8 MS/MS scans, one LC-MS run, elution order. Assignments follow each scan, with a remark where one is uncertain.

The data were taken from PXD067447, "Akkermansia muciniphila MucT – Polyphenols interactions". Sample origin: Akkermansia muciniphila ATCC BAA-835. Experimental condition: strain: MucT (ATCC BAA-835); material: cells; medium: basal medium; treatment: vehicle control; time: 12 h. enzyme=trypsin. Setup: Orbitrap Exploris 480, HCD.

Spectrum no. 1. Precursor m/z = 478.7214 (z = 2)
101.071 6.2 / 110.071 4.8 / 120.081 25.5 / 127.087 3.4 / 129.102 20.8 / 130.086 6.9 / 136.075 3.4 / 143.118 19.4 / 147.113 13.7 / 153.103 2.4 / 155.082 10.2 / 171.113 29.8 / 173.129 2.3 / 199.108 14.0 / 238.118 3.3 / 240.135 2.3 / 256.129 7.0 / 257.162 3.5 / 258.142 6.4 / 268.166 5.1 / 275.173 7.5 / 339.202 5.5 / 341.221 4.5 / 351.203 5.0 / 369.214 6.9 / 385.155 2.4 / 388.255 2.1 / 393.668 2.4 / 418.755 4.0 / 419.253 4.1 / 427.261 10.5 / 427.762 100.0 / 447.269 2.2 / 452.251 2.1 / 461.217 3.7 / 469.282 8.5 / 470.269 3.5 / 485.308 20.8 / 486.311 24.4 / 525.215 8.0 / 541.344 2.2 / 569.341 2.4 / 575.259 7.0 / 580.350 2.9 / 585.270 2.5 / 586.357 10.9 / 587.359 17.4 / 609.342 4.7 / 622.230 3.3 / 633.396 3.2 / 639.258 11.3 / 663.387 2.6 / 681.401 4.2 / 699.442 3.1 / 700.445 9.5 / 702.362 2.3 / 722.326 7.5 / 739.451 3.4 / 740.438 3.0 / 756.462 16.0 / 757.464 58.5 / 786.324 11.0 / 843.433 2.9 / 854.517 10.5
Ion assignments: Imm-F at 120.081, y1-H2O+ at 129.102, y1-NH3+ at 130.086, a2+ at 143.118, y1+ at 147.113, b2-H2O+ at 153.103, b2+ at 171.113, y6-NH3++ at 385.155, y6++ at 393.668, y4-CH4SO+ at 461.217, y4+ at 525.215, y5-CH4SO+ at 575.259, y5-NH3+ at 622.230, y5+ at 639.258, y6-CH4SO+ at 722.326, y6+ at 786.324
Proposed sequence: GLFNGC[+71.0371]M[+15.9949]K
P(correct): 65%

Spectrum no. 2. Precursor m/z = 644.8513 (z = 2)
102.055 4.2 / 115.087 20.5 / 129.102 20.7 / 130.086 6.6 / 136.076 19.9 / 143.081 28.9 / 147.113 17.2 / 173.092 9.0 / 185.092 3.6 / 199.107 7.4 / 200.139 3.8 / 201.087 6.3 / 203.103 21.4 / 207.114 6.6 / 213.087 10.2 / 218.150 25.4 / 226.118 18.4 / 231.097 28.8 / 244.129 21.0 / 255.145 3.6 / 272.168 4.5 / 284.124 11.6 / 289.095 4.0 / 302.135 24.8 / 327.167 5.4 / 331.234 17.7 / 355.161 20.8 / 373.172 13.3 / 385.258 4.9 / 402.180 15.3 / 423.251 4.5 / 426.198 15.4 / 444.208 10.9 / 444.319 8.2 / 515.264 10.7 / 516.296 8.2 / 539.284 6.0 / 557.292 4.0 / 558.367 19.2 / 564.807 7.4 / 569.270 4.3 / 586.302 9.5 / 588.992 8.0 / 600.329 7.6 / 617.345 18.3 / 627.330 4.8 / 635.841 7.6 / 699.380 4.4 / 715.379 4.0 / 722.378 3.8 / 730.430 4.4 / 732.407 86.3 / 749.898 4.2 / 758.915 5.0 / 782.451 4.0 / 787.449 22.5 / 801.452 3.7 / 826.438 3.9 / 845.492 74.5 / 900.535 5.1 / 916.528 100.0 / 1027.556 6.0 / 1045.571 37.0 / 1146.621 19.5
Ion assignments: Imm-E at 102.055, a2+ at 115.087, y1-H2O+ at 129.102, y1-NH3+ at 130.086, b2+ at 143.081, y1+ at 147.113, int(AT) at 173.092, y2-H2O+ at 200.139, int(EA) at 201.087, int(TE-CO) at 203.103, int(TE-H2O) at 213.087, y2+ at 218.150, b3-H2O+ at 226.118, int(TE) at 231.097, b3+ at 244.129, int(ATE-H2O) at 284.124, int(C[+71.0371]N) at 289.095, int(ATE) at 302.135, y3+ at 331.234, b4-H2O+ at 355.161, b4+ at 373.172, int(LC[+71.0371]N) at 402.180, y7++ at 423.251, b5-H2O+ at 426.198, b5+ at 444.208, y4+ at 444.319, int(LC[+71.0371]NL) at 515.264, b6-H2O+ at 539.284, b6+ at 557.292, y10-H2O++ at 564.807, y11-H2O++ at 600.329, p-H2O++ at 635.841, y6-NH3+ at 715.379, y6+ at 732.407, y7+ at 845.492, y8+ at 916.528, y9-H2O+ at 1027.556, y9+ at 1045.571, y10+ at 1146.621
Proposed sequence: AATEALC[+71.0371]NLLAK
P(correct): 75%

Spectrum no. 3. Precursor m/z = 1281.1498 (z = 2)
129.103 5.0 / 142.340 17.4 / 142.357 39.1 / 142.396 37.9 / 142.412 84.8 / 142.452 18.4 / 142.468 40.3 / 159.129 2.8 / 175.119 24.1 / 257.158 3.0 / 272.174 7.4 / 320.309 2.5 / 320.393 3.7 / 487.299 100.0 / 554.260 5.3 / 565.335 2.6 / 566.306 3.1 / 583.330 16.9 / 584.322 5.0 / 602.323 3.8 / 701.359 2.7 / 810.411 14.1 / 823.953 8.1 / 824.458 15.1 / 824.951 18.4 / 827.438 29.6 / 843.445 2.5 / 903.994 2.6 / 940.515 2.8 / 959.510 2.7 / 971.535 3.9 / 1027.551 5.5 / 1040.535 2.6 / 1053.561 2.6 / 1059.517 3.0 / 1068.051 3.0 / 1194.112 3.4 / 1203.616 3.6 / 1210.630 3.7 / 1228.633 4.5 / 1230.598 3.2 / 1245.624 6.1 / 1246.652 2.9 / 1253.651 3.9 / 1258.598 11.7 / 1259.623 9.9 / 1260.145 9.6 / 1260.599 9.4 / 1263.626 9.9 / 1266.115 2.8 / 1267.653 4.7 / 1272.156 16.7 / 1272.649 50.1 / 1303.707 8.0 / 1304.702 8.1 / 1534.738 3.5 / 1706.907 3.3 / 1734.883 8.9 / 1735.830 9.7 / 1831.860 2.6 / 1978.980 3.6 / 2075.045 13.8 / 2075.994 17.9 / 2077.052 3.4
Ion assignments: a2+ at 129.103, y1+ at 175.119, y2-NH3+ at 257.158, y4+ at 487.299, int(PQDNV) at 554.260, b6-NH3+ at 566.306, b6+ at 583.330, y5-H2O+ at 584.322, y5+ at 602.323, y7-NH3+ at 810.411, y7+ at 827.438, y8+ at 940.515, y9+ at 1027.551, y18-NH3++ at 1059.517, y18++ at 1068.051, b22++ at 1194.112, a12+ at 1230.598, b12+ at 1258.598, p-H2O++ at 1272.156, p-NH3++ at 1272.649, y11+ at 1303.707, y11+ iso1 at 1304.702, b14+ at 1534.738, b16+ at 1734.883, y17+ at 1978.980
Proposed sequence: GVGVNRPGC[+71.0371]FAEYLSIPQDNVVR
P(correct): 35%

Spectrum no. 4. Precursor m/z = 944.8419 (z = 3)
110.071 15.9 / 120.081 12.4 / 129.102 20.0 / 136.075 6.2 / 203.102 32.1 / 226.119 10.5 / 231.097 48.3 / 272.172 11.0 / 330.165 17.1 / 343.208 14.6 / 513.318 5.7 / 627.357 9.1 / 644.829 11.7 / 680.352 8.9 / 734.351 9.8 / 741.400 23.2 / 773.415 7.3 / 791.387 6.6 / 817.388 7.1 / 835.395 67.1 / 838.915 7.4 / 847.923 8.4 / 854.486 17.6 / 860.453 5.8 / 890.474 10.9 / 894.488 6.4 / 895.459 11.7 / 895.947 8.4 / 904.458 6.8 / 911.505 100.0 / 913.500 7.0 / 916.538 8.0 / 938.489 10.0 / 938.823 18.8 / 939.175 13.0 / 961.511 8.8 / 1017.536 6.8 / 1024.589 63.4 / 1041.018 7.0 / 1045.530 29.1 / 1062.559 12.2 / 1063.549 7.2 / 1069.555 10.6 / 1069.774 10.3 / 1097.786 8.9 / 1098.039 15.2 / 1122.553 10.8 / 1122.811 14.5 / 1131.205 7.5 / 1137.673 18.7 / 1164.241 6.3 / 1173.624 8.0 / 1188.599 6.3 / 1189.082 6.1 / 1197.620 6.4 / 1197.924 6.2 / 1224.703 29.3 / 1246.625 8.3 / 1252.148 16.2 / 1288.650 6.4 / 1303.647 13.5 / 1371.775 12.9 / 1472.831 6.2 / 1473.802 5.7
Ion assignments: Imm-F at 120.081, Imm-Y at 136.075, y2+ at 272.172, y3+ at 343.208, y5+ at 513.318, y6+ at 627.357, b11++ at 644.829, b12++ at 680.352, b6+ at 734.351, y7+ at 741.400, b7-H2O+ at 817.388, b7+ at 835.395, b15-H2O++ at 838.915, b15++ at 847.923, y8+ at 854.486, y9-NH3+ at 894.488, b16-H2O++ at 895.459, b16-NH3++ at 895.947, b16++ at 904.458, y9+ at 911.505, p-NH3+++ at 938.823, a9+ at 1017.536, y10+ at 1024.589, b9+ at 1045.530, y11+ at 1137.673, b10+ at 1173.624, y12+ at 1224.703, b11+ at 1288.650, y13+ at 1371.775, y14+ at 1472.831
Proposed sequence: ADYDRITPLKDATFSILGLNNGIAPR isolated at M+1
P(correct): 99%
Share of listed intensity explained: 58%
Bonds covered: 17 of 25
Protein's organism: Akkermansia muciniphila
Order taken from the database: A1-I6, P8-L9, G22-I23, P25-R26

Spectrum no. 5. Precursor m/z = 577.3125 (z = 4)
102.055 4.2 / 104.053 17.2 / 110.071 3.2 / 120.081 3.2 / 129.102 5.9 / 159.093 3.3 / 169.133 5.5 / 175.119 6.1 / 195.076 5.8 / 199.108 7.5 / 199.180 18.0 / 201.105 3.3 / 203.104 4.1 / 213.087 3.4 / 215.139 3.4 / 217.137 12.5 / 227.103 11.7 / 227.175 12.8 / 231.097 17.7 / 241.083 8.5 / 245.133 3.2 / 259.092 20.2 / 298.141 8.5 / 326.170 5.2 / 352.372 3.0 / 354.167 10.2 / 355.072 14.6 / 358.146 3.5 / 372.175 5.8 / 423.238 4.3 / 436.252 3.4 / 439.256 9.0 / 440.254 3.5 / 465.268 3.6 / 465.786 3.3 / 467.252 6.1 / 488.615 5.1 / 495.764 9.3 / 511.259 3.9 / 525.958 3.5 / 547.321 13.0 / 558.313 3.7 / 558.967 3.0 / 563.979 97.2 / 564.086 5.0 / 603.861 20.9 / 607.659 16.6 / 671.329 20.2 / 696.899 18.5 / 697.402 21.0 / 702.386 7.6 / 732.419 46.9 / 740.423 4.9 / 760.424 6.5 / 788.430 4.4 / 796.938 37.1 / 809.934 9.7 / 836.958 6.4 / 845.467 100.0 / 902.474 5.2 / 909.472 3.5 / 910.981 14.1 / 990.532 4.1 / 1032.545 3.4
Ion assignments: a1+ at 102.055, Imm-M at 104.053, Imm-W at 159.093, y1+ at 175.119, int(PE-CO) at 199.108, int(LI-CO) at 199.180, int(IM-CO) at 217.137, int(PE) at 227.103, int(LI) at 227.175, a2+ at 231.097, b2-H2O+ at 241.083, int(IM) at 245.133, b2+ at 259.092, int(PEA) at 298.141, b3-H2O+ at 354.167, int(MPE) at 358.146, b3+ at 372.175, y7++ at 465.786, b4-H2O+ at 467.252, y11+++ at 488.615, y8++ at 547.321, y13+++ at 563.979, y9++ at 603.861, y14+++ at 607.659, y10++ at 696.899, y10++ iso1 at 697.402, y11++ at 732.419, y12-NH3++ at 788.430, y12++ at 796.938, y13-NH3++ at 836.958, y13++ at 845.467, y14-NH3++ at 902.474, y14++ at 910.981
Proposed sequence: EELIMPEAWLYKMNLIRR isolated at M+1
P(correct): 99%
Share of listed intensity explained: 77%
Bonds covered: 11 of 17
Protein's organism: Akkermansia muciniphila
Order taken from the database: K12-R17

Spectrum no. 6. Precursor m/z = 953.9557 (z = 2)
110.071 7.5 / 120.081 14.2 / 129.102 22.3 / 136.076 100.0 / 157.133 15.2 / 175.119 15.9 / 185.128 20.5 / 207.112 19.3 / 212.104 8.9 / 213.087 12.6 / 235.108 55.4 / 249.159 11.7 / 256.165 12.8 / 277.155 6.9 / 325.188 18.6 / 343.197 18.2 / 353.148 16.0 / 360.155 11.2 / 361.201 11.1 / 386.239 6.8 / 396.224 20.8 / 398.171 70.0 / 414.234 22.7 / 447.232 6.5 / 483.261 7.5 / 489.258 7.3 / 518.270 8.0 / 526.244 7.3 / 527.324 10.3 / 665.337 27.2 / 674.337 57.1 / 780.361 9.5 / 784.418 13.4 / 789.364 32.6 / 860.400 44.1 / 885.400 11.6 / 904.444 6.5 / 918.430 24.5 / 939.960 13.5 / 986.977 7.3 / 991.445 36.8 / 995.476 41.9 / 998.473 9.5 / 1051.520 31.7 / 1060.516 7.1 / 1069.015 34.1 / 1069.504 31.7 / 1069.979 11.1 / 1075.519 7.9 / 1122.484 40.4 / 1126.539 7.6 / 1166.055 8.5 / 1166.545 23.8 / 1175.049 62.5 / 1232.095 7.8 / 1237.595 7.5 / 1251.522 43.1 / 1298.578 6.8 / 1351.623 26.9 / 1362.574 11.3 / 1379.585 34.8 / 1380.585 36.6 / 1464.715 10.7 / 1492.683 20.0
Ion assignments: a2+ at 157.133, y1+ at 175.119, b2+ at 185.128, b3+ at 256.165, b4-H2O+ at 325.188, b4+ at 343.197, y2+ at 361.201, a5+ at 386.239, b5-H2O+ at 396.224, b5+ at 414.234, y3+ at 489.258, b6+ at 527.324, y6+ at 674.337, b8+ at 784.418, y7+ at 789.364, y8+ at 860.400, y9+ at 991.445, y10+ at 1122.484, y11+ at 1251.522, y12+ at 1379.585, y12+ iso1 at 1380.585, y13+ at 1492.683
Proposed sequence: ALASALQEMMADGGAQWR isolated at M+1
P(correct): 99%
Share of listed intensity explained: 39%
Bonds covered: 14 of 17
Protein's organism: Akkermansia muciniphila
Order taken from the database: A1-L2, G13-A15

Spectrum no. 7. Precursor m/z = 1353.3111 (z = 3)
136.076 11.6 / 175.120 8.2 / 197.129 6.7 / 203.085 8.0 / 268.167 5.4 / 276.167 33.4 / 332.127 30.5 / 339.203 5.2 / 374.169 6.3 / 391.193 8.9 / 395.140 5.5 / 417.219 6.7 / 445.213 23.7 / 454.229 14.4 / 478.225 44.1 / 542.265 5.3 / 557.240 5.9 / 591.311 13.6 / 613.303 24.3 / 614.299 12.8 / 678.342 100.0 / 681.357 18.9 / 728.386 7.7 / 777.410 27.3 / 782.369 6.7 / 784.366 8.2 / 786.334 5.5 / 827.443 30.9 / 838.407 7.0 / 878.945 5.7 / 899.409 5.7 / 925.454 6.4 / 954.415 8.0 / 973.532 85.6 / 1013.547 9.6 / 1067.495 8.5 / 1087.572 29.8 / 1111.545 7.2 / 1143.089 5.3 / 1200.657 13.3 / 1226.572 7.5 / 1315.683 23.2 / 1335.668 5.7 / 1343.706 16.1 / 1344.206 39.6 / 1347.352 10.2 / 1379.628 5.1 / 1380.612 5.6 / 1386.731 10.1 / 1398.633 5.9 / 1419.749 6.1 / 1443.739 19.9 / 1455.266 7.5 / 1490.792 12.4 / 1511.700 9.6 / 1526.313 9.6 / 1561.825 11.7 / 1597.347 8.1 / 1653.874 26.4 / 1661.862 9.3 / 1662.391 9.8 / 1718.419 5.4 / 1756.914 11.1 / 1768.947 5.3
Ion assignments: Imm-Y at 136.076, y1+ at 175.120, int(PV) at 197.129, b2+ at 203.085, y2+ at 276.167, b3+ at 332.127, y3-NH3+ at 374.169, y3+ at 391.193, int(YQC) at 395.140, a4+ at 417.219, b4+ at 445.213, y4+ at 478.225, b5+ at 542.265, y5+ at 591.311, b6+ at 613.303, y6+ at 678.342, y7+ at 777.410, b8+ at 838.407, b9+ at 925.454, y9+ at 973.532, y10+ at 1087.572, b11+ at 1111.545, y11+ at 1200.657, b12+ at 1226.572, y12+ at 1315.683, b14-H2O+ at 1380.612, y13+ at 1386.731, b14+ at 1398.633, y14+ at 1443.739, b15+ at 1511.700
Proposed sequence: MAELPAPQSSVDGDITTYDYQCP[+15.9949]LGADLNPVVSISDTR isolated at M+3
P(correct): 95%
Share of listed intensity explained: 62%
Bonds covered: 24 of 37
Protein's organism: Akkermansia muciniphila
Order taken from the database: M1-A2, P7-Q8, S10-V11, G13-D14, T16-L24, P30-V31

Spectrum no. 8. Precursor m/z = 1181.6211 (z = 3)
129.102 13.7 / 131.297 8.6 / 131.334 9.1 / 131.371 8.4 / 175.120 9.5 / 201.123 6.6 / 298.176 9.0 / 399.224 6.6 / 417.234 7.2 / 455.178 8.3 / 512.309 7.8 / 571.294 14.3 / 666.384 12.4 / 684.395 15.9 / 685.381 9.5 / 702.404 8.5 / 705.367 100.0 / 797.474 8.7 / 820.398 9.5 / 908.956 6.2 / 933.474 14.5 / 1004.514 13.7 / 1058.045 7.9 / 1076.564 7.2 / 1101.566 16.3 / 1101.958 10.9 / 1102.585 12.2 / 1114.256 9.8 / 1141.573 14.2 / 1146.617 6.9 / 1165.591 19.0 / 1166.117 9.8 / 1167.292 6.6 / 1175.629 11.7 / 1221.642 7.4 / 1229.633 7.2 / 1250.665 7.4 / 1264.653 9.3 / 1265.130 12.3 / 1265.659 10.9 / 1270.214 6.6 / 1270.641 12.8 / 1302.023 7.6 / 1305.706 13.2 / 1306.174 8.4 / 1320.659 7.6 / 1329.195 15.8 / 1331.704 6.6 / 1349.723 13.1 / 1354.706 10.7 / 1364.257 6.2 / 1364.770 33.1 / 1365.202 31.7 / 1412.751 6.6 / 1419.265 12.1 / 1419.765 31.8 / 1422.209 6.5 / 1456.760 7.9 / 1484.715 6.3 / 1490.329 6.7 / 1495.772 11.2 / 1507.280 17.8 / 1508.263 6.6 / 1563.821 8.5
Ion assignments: no assignments
Proposed sequence: no reliable match